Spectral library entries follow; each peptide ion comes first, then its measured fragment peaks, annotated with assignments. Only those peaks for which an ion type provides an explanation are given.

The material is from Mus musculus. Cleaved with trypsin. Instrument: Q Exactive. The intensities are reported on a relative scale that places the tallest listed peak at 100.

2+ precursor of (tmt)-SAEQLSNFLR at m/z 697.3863
'120.081': 17 [imm F]
'158.093': 8 [y1-NH3]
'175.119': 47 [y1]
'230.170': 100 [intact tag]
'271.177': 11 [y2-NH3]
'317.203': 12 [b1]
'388.240': 10 [b2]
'517.283': 18 [b3]
'645.340': 20 [b4]
'688.384': 29 [precursor-H2O++]
'688.881': 40 [precursor-NH3++]
'758.427': 15 [b5]
'845.451': 15 [b6]
'877.483': 13 [y7]
'959.498': 18 [b7]
'1077.568': 8 [y9]
'1078.565': 10 [y9 M+1]
'1106.562': 11 [b8]
'1219.658': 16 [b9]
Certainty: 0.99